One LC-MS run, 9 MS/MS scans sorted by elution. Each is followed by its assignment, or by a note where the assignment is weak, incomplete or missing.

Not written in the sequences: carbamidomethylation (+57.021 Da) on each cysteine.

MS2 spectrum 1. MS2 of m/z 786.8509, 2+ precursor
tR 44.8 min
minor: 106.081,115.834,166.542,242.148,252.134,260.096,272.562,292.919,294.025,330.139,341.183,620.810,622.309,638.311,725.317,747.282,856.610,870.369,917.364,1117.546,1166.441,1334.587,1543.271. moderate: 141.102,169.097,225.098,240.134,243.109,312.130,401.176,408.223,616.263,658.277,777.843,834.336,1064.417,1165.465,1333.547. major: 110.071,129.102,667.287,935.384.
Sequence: (pyro)-QKPATETSMNTASHS
Probability: 99%
Not ruled out: none found
Modified residues: cyclisation to pyroglutamate on the N-terminus
Error: -0.9 ppm
Protein match: Desmoglein-2 (DSG2, Q14126)
Organism: Homo sapiens
Residues the ladder does not order: Q1-K2, P3-A4, S8-M9, N10-T11, H14-S15
Fragment matches:
imm(H): 110.071
internal PA-CO: 141.102
internal PA: 169.097
y2-H2O: 225.098
b2: 240.134
y2: 243.109
y3-H2O: 312.130
y3: 330.139
y4: 401.176
b4: 408.223
y6: 616.263
b6: 638.311
y13-H2O++: 658.277
y13++: 667.287
b14-H2O++: 725.317
p-H2O++: 777.843
y8: 834.336
y9-H2O: 917.364
y9: 935.384
y10: 1064.417
y11: 1165.465
y13: 1333.547

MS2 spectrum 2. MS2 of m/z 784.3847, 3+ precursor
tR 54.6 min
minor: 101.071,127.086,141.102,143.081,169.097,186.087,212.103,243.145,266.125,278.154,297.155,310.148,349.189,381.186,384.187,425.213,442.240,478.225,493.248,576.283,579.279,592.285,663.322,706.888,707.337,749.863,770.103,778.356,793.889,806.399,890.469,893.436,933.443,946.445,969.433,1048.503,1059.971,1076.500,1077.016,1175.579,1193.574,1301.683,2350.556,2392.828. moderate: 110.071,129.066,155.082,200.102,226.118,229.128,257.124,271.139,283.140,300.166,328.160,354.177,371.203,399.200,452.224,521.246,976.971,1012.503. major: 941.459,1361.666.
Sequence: AGAGAAAPASQHPATGTGAVQTEAMK
Probability: 99%
Not ruled out: none found
Modified residues: none
Error: -0.5 ppm
Protein match: Caprin-1 (CAPRIN1, Q14444)
Organism: Homo sapiens
Residues the ladder does not order: A1-G2, P8-Q11, P13-A14, T15-A19, M25-K26
Fragment matches:
a2: 101.071
imm(H): 110.071
b2: 129.066
internal AP-CO: 141.102
internal AA: 143.081
internal AP: 169.097
internal GAG: 186.087
b3: 200.102
a4: 229.128
b4: 257.124
internal QH: 266.125
internal AGAA: 271.139
y2: 278.154
a5: 300.166
b5-H2O: 310.148
b5: 328.160
y3: 349.189
y6++: 354.177
a6: 371.203
b6-H2O: 381.186
internal PASQ: 384.187
b6: 399.200
b7-H2O: 452.224
y4: 478.225
internal PASQH: 521.246
y5: 579.279
y6: 707.337
y15++: 749.863
y7: 806.399
y19++: 941.459
y20++: 976.971
y21++: 1012.503
y12-H2O: 1175.579
y12: 1193.574
y14: 1361.666

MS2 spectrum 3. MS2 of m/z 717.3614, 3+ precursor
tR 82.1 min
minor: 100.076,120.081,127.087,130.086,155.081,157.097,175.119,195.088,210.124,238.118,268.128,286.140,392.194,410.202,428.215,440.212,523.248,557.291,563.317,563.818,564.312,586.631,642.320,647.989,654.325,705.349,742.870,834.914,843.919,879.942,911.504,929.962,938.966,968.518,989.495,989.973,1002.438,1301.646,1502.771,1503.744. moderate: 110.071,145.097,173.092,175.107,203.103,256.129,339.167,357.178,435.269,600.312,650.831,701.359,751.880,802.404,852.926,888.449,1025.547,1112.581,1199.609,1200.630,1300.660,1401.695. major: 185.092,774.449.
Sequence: ATTTATTTTTSSGGHPLEFLR
Probability: 99%
Not ruled out: none found
Modified residues: none
Error: -1.3 ppm
Protein match: UV excision repair protein RAD23 homolog B (RAD23B, P54727)
Organism: Homo sapiens
Residues the ladder does not order: A1-T2, P16-L17, F19-L20
Fragment matches:
imm(H): 110.071
imm(F): 120.081
a2: 145.097
b2-H2O: 155.081
b2: 173.092
internal TT-CO: 175.107
y1: 175.119
internal TT-H2O: 185.092
internal GH: 195.088
internal TT: 203.103
b3-H2O: 256.129
b4-H2O: 357.178
b5-H2O: 428.215
y3: 435.269
y4: 564.312
y11++: 600.312
y12-NH3++: 642.320
y12++: 650.831
y13++: 701.359
y14-H2O++: 742.870
y14++: 751.880
y6: 774.449
y15++: 802.404
y16-H2O++: 843.919
y16++: 852.926
y17-NH3++: 879.942
y17++: 888.449
y7: 911.504
y18-H2O++: 929.962
y18++: 938.966
y8: 968.518
y19++: 989.495
y9: 1025.547
y10: 1112.581
y11: 1199.609
y12: 1300.660
y13: 1401.695
y14: 1502.771

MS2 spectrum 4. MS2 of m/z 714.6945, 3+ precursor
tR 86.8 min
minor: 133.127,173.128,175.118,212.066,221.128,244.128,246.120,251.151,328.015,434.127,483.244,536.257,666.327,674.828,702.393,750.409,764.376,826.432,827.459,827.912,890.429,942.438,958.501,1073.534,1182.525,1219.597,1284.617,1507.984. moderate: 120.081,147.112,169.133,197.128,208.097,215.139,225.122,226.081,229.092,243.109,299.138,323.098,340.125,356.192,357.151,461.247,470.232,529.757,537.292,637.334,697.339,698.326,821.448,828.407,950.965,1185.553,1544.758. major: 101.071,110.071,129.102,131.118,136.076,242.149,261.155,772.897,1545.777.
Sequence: LQNNQPVEFNHAINYVNK
Probability: 99%
Not ruled out: none found
Modified residues: none
Error: -1.7 ppm
Protein match: Paired amphipathic helix protein Sin3a (SIN3A, Q96ST3)
Organism: Homo sapiens
Residues the ladder does not order: L1-Q2, P6-V7, E8-N10, N14-V16
Fragment matches:
imm(Q): 101.071
imm(H): 110.071
imm(F): 120.081
y1-H2O: 129.102
imm(Y): 136.076
y1: 147.112
internal PV-CO: 169.133
internal PV: 197.128
b2-NH3: 225.122
internal NN: 229.092
b2: 242.149
internal QN: 243.109
y2-NH3: 244.128
y2: 261.155
b3: 356.192
internal QNN: 357.151
b4: 470.232
y5: 637.334
y11-NH3++: 666.327
y11++: 674.828
y6: 750.409
y13-NH3++: 764.376
y13++: 772.897
y7: 821.448
y14-H2O++: 827.912
y14-NH3++: 828.407
y16-NH3++: 942.438
y16++: 950.965
y8: 958.501
y13: 1544.758

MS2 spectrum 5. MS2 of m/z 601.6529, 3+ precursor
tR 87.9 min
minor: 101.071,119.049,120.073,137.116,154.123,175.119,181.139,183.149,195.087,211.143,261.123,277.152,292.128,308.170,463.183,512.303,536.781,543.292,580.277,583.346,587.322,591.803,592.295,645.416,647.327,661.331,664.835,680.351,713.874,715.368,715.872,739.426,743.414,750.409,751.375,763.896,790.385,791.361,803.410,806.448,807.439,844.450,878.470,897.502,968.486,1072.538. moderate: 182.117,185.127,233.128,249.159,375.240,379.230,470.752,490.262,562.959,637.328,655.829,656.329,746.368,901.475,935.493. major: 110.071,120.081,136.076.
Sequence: (ac)-RLYQQHGAGLFDVTR
Probability: 90%
Not ruled out: none found
Modified residues: acetylation on the N-terminus
Error: +8.0 ppm
Protein match: Tripeptidyl-peptidase 1 (TPP1, O14773)
Organism: Homo sapiens
Residues the ladder does not order: R1-L2, V13-T14
Fragment matches:
imm(Q): 101.071
imm(H): 110.071
imm(F): 120.081
imm(Y): 136.076
y1: 175.119
internal HG: 195.087
internal LY-CO: 249.159
internal LY: 277.152
internal YQ: 292.128
y3: 375.240
y4: 490.262
y10++: 536.781
y11-H2O++: 591.803
y11-NH3++: 592.295
y5: 637.328
y12-H2O++: 655.829
y12-NH3++: 656.329
y12++: 664.835
y13++: 746.368
y6: 750.409
y7: 807.439
y8: 878.470
y9: 935.493
y10: 1072.538

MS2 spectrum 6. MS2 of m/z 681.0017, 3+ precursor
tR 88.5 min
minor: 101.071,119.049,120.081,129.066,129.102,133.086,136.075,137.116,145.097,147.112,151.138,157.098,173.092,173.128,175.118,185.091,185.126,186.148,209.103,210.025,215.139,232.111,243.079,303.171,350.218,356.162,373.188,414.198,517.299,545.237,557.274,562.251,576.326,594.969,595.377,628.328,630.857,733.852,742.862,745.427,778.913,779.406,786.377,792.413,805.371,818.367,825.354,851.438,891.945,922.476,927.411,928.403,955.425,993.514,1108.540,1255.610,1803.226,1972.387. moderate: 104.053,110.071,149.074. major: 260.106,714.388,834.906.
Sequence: MQIPSTQFDAAHPTNVQR
Probability: 99%
Not ruled out: none found
Modified residues: none
Error: -0.7 ppm
Protein match: Catenin beta-1 (CTNNB1, P35222)
Organism: Homo sapiens
Residues the ladder does not order: M1-Q2, P4-S5, T6-Q7, P13-V16
Fragment matches:
imm(Q): 101.071
imm(M): 104.053
imm(H): 110.071
imm(F): 120.081
internal PS-CO: 157.098
y1: 175.118
internal PS: 185.091
internal AH: 209.103
a2: 232.111
b2-NH3: 243.079
b2: 260.106
y2: 303.171
b3-NH3: 356.162
b3: 373.188
internal PSTQ: 414.198
b5: 557.274
y6: 714.388
y13-H2O++: 733.852
y13++: 742.862
b7: 786.377
y15++: 834.906
y7: 851.438
y8: 922.476
y9: 993.514
y10: 1108.540
y11: 1255.610

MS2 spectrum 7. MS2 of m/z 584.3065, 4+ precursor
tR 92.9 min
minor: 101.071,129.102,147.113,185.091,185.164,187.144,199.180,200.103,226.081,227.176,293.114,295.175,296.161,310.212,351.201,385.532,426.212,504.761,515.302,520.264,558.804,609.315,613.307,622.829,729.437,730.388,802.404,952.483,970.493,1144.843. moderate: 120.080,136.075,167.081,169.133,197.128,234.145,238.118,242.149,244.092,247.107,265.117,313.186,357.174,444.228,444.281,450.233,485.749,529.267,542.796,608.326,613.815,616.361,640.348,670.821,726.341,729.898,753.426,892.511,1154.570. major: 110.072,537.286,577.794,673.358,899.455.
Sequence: QALMPVILQDAPSAPGHAPHRQ
Probability: 99%
Not ruled out: none found
Modified residues: none
Error: -4.0 ppm
Protein match: Serine/threonine-protein kinase D2 (PRKD2, Q9BZL6)
Organism: Homo sapiens
Residues the ladder does not order: Q1-A2, P5-V6, L8-Q9, G16-H17, P19-Q22
Fragment matches:
a1: 101.071
imm(H): 110.072
internal PS-H2O: 167.081
internal PV-CO: 169.133
internal PS: 185.091
internal PV: 197.128
internal IL-CO: 199.180
b2: 200.103
internal IL: 227.176
internal LQ: 242.149
internal QD: 244.092
b3-H2O: 295.175
b3-NH3: 296.161
internal PVI: 310.212
b3: 313.186
internal LQD: 357.174
y11+++: 385.532
b4-H2O: 426.212
b4: 444.228
y8++: 450.233
y9++: 485.749
y4-NH3: 520.264
y10++: 529.267
y4: 537.286
y11++: 577.794
y5: 608.326
y12++: 613.307
b6: 640.348
y13++: 670.821
y14-NH3++: 726.341
b7: 753.426
y7: 802.404
y8: 899.455
y9: 970.493
y11: 1154.570

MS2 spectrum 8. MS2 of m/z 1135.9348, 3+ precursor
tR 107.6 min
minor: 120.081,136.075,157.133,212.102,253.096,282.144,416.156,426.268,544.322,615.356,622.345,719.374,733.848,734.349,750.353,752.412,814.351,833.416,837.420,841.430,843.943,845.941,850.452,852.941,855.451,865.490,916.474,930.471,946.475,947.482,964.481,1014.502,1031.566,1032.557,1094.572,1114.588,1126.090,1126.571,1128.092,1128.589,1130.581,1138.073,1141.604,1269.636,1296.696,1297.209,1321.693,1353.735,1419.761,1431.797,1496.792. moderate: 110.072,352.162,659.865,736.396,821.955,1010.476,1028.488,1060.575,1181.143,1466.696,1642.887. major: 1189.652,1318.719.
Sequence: M(ox)GPGGPGMITIPPSILNNPNIPNEIIHALQAGR
Probability: 65%
Not ruled out: MGPGGPGM(ox)ITIPPSILNNPNIPNEIIHALQAGR, 25%
Protein match: Heterogeneous nuclear ribonucleoprotein M (HNRNPM, P52272)
Organism: Homo sapiens
Fragment matches (best match):
imm(H): 110.072
internal NP: 212.102
internal PPS: 282.144
b5-CH4SO: 352.162
b5: 416.156
y5: 544.322
y6: 615.356
y12++: 659.865
b9-CH4SO: 750.353
y7: 752.412
b9: 814.351
y15++: 821.955
y8: 865.490
b11-H2O: 1010.476
b11: 1028.488
p-CH4SO+++: 1114.588
y22-NH3++: 1181.143
y22++: 1189.652
y24++: 1296.696
y12: 1318.719
y13: 1431.797
y15: 1642.887

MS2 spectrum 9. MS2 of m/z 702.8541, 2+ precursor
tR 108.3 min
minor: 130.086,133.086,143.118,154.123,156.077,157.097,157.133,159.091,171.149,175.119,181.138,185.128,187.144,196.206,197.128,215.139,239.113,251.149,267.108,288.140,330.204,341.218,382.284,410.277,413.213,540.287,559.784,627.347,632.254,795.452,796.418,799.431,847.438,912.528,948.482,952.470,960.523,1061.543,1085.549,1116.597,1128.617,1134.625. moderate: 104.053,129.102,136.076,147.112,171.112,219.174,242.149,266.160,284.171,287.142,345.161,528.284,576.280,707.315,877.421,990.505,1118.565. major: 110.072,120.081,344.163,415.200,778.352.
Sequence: (ac)-MLGALVAMYEHK
Probability: 99%
Not ruled out: none found
Modified residues: acetylation on the N-terminus
Error: -0.3 ppm
Protein match: Glucose-6-phosphate isomerase (GPI, P06744)
Organism: Homo sapiens
Residues the ladder does not order: M1-L2
Fragment matches:
imm(M): 104.053
imm(H): 110.072
y1-H2O: 129.102
y1-NH3: 130.086
imm(Y): 136.076
internal LG-CO: 143.118
y1: 147.112
internal AL-CO: 157.133
internal LG: 171.112
internal AL: 185.128
internal EH-CO: 239.113
internal LGA: 242.149
y2-H2O: 266.160
internal EH: 267.108
y2: 284.171
b2: 287.142
internal GALV: 341.218
b3: 344.163
y3: 413.213
b4: 415.200
b5: 528.284
y10++: 559.784
y4: 576.280
b6: 627.347
y5: 707.315
y6: 778.352
y7: 877.421
y8: 990.505
y9: 1061.543
y10: 1118.565

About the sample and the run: The origin of the sample is Homo sapiens. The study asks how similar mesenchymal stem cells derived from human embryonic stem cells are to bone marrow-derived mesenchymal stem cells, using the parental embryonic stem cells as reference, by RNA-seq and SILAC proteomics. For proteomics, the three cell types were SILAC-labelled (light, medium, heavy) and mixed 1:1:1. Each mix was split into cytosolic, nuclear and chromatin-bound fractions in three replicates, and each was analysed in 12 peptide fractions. Fragmentation was done with HCD.